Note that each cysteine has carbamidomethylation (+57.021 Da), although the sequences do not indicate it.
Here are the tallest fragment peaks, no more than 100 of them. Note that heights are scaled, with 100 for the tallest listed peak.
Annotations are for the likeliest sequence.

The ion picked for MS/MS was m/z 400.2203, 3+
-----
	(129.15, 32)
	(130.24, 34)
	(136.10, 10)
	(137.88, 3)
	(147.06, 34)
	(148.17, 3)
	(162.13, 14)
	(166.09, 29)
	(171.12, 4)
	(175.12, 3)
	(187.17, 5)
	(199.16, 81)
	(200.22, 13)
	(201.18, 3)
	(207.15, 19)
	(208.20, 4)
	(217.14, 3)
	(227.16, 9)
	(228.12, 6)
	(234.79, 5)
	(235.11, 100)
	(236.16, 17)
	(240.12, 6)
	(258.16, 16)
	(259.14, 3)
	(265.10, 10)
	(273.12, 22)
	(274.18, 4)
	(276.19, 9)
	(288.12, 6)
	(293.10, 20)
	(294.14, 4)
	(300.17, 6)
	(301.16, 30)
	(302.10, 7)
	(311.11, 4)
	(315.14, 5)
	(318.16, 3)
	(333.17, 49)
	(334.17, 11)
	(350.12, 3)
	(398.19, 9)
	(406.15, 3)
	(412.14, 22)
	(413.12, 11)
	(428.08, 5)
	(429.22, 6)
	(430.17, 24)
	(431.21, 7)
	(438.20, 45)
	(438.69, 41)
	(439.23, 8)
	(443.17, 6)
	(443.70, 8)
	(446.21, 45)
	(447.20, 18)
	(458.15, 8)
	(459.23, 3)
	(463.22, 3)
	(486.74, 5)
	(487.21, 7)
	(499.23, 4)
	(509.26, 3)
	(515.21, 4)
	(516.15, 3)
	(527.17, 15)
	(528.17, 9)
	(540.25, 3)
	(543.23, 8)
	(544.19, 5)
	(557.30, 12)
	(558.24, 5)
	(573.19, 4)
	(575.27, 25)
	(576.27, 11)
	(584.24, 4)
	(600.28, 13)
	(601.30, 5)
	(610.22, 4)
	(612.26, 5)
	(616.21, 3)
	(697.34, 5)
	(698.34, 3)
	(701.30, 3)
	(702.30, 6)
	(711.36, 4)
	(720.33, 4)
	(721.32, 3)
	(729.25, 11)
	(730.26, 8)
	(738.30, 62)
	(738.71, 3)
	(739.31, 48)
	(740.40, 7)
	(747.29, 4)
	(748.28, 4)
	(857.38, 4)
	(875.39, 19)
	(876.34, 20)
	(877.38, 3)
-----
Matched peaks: 147.06 = y1, 276.19 = y2, 333.17 = y3, 446.21 = y4, 575.27 = y5, 288.12 = y5++, 738.30 = y6, 875.39 = y7, 438.20 = y7++, 486.74 = y8++, 543.23 = y9++, 227.16 = b2, 527.17 = b9++, 129.15 = y1-H2O, 258.16 = y2-H2O, 315.14 = y3-H2O, 557.30 = y5-H2O, 199.16 = a2, 136.10 = imm. Y, 447.20 = y4 M+1, 576.27 = y5 M+1
Top candidate: IIPHYEIGEK
Probability correct: 99%
Modifications: none; Formula: C56H87N13O16; Calculated mass: 1197.6394 Da; Error: -0.3 ppm; Matched intensity: 40%; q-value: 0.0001; Species: Trichodesmium erythraeum; Order not shown by the fragments: none

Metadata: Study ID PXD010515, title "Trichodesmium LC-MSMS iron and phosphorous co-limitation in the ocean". Organism(s): Trichodesmium erythraeum IMS101. The sample was digested using trypsin. Acquisition was done on Orbitrap Fusion. Fragment tolerance: 0.5 m/z.